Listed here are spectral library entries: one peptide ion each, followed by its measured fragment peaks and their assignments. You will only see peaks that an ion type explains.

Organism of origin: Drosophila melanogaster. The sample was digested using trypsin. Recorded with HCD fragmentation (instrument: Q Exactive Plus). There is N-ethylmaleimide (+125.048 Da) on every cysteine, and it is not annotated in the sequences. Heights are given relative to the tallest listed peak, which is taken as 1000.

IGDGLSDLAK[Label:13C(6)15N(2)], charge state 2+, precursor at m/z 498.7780
[
86.0972 1000 imm(L/I)
883.4620 297 y9
171.1131 138 b2
826.4406 127 y8
711.4137 77 y7
541.3070 68 y5
143.1182 60 a2
201.1237 59 internal LS
286.1399 36 b3
155.1272 34 y1
137.1167 32 y1-H2O
339.2489 29 y3
343.1617 27 b4
183.1131 26 internal LS-H2O
226.1645 24 y2
157.1339 24 internal LA-CO
173.1288 22 internal LS-CO
865.4504 19 y9-H2O
654.3930 18 y6
185.1283 18 internal LA
229.1185 17 internal DL
315.1663 16 a4
489.7712 15 p-H2O++
454.2761 13 y4
]
Conf.: high, 99%

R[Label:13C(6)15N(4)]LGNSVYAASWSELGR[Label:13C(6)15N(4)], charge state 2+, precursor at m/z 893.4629
[
884.4525 1000 p-H2O++
355.2330 223 y3
185.1275 151 y1
1431.6903 131 b13
136.0758 90 imm(Y)
1619.7987 75 y15
167.1167 72 y1-H2O
871.4628 63 b8
334.1758 62 internal VYA
1601.7955 57 b15
1215.6174 45 b11
800.4238 45 b7
263.1384 39 internal VY
235.1437 39 internal VY-CO
571.3093 37 y5
1544.7809 36 b14
637.3661 34 b6
242.1485 32 y2
1149.5597 30 y10
]
Conf.: high, 99%

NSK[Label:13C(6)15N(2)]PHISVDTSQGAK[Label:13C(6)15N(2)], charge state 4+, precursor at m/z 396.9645
[
137.1167 1000 y1-H2O
283.1860 903 y3
155.1273 744 y1
394.2179 727 y4-NH3
493.7619 722 b9++
411.2446 383 y4
535.2804 329 b10-H2O++
498.2775 276 y5
110.0718 261 imm(H)
386.7143 227 b7++
377.7084 222 b7-H2O++
393.2346 203 y4-H2O
226.1642 162 y2
485.2486 153 b9-NH3++
202.0823 152 b2
544.2863 144 b10++
]
Conf.: high, 99%

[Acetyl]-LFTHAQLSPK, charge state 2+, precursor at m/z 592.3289
[
86.0972 1000 imm(L/I)
128.1074 461 a1
881.4845 458 y8
244.1660 390 y2
583.3238 329 p-H2O++
110.0718 299 imm(H)
120.0812 298 imm(F)
275.1758 296 a2
129.1026 250 y1-H2O
780.4359 186 y7
441.2465 175 y8++
643.3789 175 y6
390.7222 161 y7++
285.1599 148 b2-H2O
147.1131 142 y1
303.1705 128 b2
84.0815 126 imm(K-NH3)
84.0451 125 imm(Q-NH3)
331.1978 114 y3
101.0716 107 imm(Q)
173.1288 104 internal LS-CO
226.1553 99 y2-H2O
514.7816 91 y9++
201.1236 78 internal LS
922.4811 77 b8-H2O
940.4923 65 b8
572.3422 64 y5
1028.5530 63 y9
130.0866 58 y1-NH3
612.3158 54 b5
]
Conf.: fairly high, 85%